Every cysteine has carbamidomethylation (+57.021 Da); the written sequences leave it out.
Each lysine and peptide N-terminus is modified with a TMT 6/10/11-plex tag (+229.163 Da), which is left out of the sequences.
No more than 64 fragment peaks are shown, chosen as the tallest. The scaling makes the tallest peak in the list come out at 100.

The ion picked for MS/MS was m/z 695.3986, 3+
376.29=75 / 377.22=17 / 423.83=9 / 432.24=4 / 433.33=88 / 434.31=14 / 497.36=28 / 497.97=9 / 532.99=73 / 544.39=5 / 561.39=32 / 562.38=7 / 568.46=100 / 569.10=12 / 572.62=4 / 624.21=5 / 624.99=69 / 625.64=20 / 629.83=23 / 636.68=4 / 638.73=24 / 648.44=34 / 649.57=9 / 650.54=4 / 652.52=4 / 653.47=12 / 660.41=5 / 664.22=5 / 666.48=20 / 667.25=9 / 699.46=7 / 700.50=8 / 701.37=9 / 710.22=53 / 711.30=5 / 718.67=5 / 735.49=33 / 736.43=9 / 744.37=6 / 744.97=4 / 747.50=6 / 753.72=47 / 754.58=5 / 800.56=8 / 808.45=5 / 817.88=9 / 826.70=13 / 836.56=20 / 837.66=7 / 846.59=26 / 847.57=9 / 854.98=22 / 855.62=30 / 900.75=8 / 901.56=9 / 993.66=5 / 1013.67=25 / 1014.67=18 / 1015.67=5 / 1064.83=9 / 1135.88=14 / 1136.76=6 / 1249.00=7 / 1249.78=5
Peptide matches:
#1 EFLGAVFAALTSSQGK (0.99)
Monoisotopic mass: 2083.1719 Da
Precursor mass error: +1.0 ppm
Bonds covered: 11 of 15
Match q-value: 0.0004
Order taken from the database: E1-A5
Marked peaks: y1 +K at 376.29, y2 +G at 433.33, y3 +Q at 561.39, y4 +S at 648.44, y5 +S at 735.49, y6 +T at 836.56, b5 at 747.50, b6 +V at 846.59, b6^2+ at 423.83, b7 +F at 993.66, b7^2+ at 497.36, b8^2+ +A at 532.99, b9^2+ +A at 568.46, b10^2+ +L at 624.99, b14^2+ at 826.70, b15^2+ +G at 854.98, y3-NH3 at 544.39, y11-H2O^2+ at 660.41, b11-H2O^2+ at 666.48, b12-H2O^2+ at 710.22, b13-H2O^2+ at 753.72, y1 isotope at 377.22, y2 isotope at 434.31, y3 isotope at 562.38, y4 isotope at 649.57, y5 isotope at 736.43, y6 isotope at 837.66, b6 isotope at 847.57

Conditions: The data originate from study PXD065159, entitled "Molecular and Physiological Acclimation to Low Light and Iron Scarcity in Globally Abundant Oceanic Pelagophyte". The sample derives from Pelagomonas calceolata. Recorded for this sample: strain: CCMP1756; material: cells; medium: Aquil synthetic seawater; mixed conditions: iron replete, deplete and resupply at high and low light, day and night, plus pooled reference; fraction: 9. The peptides come from proteins digested with trypsin. Measured on LTQ Orbitrap Velos (CID). MS2 resolution: low (0.5 m/z tolerance).